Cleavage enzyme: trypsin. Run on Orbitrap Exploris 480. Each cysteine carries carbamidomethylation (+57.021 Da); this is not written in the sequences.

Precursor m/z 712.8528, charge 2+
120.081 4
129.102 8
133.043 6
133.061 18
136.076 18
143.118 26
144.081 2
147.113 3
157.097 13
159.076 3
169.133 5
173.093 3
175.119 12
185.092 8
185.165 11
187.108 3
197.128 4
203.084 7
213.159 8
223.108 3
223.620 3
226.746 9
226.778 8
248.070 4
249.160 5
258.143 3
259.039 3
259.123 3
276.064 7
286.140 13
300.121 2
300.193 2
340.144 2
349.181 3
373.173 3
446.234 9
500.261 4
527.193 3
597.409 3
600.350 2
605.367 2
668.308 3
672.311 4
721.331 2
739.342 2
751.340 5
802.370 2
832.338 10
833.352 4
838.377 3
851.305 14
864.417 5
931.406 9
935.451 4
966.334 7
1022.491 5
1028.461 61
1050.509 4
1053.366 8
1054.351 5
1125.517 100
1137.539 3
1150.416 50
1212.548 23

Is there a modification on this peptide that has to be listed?
No reportable modification.

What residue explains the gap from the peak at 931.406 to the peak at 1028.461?
Delta = 97.055; match: proline (P) (residue mass 97.053).

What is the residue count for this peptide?
12 residues in total.

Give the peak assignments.
175.12 -> y1 +R | 672.31 -> y5 | 832.34 -> y6 +C | 931.41 -> y7 +V | 1028.46 -> y8 +P | 1125.52 -> y9 +P | 1212.55 -> y10 +S | 213.16 -> b2 +IV | 300.19 -> b3 +S | 185.17 -> a2 | 157.10 -> int(SP-CO) | 169.13 -> int(PV-CO) | 185.09 -> int(SP) | 187.11 -> int(VS) | 197.13 -> int(PV) | 133.04 -> Imm-C(cam) | 136.08 -> Imm-Y

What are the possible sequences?
#1 IVSPPVCGNYYR, 0.99